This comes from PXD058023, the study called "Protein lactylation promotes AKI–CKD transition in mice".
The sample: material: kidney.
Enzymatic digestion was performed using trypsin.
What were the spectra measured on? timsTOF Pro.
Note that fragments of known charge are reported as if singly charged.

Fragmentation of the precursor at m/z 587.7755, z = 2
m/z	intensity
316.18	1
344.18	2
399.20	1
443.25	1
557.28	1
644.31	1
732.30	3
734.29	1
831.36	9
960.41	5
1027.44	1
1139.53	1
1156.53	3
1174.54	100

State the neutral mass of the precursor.
Taking the proton mass 1.00728 off the m/z and then multiplying by 2 gives 1173.536 Da.

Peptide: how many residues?
9 residues.

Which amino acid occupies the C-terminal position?
Lysine, K.

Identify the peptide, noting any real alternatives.
1) K[hydroxyisobutyryl]EVSMDDHK | very likely

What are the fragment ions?
399.20: y3, 732.30: y6, 831.36: y7, 960.41: y8, 344.18: b2, 443.25: b3, 316.18: a2, 1174.54: p

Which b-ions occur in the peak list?
b2 and b3.